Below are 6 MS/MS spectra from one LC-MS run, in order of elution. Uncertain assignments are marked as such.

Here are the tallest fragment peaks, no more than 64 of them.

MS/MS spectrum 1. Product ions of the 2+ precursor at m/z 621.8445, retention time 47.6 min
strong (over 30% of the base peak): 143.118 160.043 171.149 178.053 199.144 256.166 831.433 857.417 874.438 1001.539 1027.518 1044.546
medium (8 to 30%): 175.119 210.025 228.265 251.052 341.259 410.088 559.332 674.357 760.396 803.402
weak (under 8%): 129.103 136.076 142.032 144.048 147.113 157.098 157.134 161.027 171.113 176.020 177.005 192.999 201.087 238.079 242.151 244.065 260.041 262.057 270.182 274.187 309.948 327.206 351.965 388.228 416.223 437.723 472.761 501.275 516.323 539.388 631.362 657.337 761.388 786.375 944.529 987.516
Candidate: VVGIAEDK(carb)NVR
Match confidence: 90%
Calculated mass: 1241.6728 Da
Mass error: +1.3 ppm
Share of listed intensity explained: 57%
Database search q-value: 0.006
Peak annotations:
y1	175.119
y2	274.187
y3	388.228
y4	559.332
y5	674.357
y6	803.402
y7	874.438
y7++	437.723
y8	987.516
y9	1044.546
b2	199.144
b3	256.166
y5-NH3	657.337
y6-NH3	786.375
y7-NH3	857.417
y9-NH3	1027.518
a2	171.149
int VG-CO	129.103
int GI-CO	143.118
int VG	157.098
int GI	171.113
int AE	201.087
int GIA	242.151
int VGI	270.182

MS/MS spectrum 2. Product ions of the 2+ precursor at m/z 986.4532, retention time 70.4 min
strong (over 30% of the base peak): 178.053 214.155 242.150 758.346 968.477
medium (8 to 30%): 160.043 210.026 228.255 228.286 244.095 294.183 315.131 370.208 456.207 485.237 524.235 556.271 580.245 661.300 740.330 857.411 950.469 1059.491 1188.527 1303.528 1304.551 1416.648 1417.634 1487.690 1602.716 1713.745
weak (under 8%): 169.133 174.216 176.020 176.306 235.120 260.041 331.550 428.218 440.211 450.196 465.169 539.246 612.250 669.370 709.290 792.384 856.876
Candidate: (cam)-ALQDALDESDVPHDDFK
Match confidence: 65%
Peak annotations:
y2	294.183
y4	524.235
y5	661.300
y6	758.346
y7	857.411
y9	1059.491
y10	1188.527
y11	1303.528
y12	1416.648
y13	1487.690
y14	1602.716
b2	242.150
b3	370.208
b4	485.237
b5	556.271
b6	669.370
y6-H2O	740.330
y15-NH3	1713.745
y15-H2O++	856.876
b5-NH3	539.246
a2	214.155
int PH	235.120
int QD	244.095
int QDA	315.131
int LQDA	428.218

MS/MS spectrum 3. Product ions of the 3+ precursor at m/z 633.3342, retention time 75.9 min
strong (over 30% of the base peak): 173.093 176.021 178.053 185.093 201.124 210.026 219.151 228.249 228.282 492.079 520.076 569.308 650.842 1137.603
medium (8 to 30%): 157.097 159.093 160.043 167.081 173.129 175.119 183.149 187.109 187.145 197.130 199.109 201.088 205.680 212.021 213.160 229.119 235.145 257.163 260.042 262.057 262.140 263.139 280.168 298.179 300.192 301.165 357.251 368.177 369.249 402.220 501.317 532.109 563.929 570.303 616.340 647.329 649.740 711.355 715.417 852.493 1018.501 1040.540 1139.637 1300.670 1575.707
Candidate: AEPSIVYPTSHVDLNVR via the M+1 peak
Match confidence: 99%
Calculated mass: 1895.9741 Da
Share of listed intensity explained: 30%
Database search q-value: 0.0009
Peak annotations:
y1	175.119
y4	501.317
y5	616.340
y6	715.417
y9	1040.540
y10	1137.603
y10++	569.308
y11	1300.670
y11++	650.842
b2	201.088
y2-NH3	257.163
a2	173.093
int PSI-H2O	280.168
int PSI	298.179
int SIV	300.192

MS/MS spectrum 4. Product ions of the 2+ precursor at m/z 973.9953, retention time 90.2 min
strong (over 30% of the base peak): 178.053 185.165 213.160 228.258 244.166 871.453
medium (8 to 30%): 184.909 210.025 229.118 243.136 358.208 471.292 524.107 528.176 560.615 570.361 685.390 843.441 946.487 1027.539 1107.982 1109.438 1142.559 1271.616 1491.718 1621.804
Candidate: IVIEGYEDGVADDVLNPK via the M+1 peak
Match confidence: 99%
Calculated mass: 1944.9680 Da
Share of listed intensity explained: 59%
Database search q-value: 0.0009
Peak annotations:
y2	244.166
y3	358.208
y4	471.292
y5	570.361
y6	685.390
y8	871.453
y10	1027.539
y11	1142.559
y12	1271.616
b2	213.160
a2	185.165
int IE	243.136

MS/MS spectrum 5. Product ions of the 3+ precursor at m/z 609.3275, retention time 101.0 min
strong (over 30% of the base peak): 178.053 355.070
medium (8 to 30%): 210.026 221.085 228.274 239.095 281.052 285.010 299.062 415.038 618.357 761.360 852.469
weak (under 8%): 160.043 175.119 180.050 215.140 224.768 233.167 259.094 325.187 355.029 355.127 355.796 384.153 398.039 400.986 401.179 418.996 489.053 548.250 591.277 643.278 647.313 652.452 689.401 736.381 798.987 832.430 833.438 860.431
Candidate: REDFVNVIYAPLNFK via the M+1 peak
Match confidence: 99%
Calculated mass: 1823.9570 Da
Share of listed intensity explained: 21%
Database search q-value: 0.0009
Peak annotations:
y5	618.357
y6	689.401
y7	852.469
b3	401.179
b4	548.250
b5	647.313
b6	761.360
b7	860.431
b3-NH3	384.153
a7	832.430
a7 isotope	833.438

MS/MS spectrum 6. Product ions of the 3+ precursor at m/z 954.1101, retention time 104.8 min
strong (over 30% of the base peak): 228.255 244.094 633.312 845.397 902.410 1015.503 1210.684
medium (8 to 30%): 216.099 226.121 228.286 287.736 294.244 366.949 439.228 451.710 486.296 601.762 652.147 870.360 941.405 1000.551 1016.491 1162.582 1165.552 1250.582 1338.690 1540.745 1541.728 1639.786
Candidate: NEGTENEIM(ox)SVVGSFSFIGPDGHTYR via the M+1 peak
Match confidence: 80%
Runners-up: NEGTEN(deam)EIM(ox)SVVGSFSFIGPDGHTYR (10%)
The 1 Da shift has two readings: isotope or deamidation.
Peak annotations (first sequence):
y3	439.228
y5	633.312
y7	845.397
y8	902.410
y8++	451.710
y9	1015.503
y10	1162.582
y14	1540.745
y15	1639.786
b2	244.094
b8-NH3	870.360
a2	216.099

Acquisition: In terms of species, the sample is from Temnothorax nylanderi. Proteolytic enzyme: trypsin. Instrument: Q Exactive HF (fragmentation by HCD).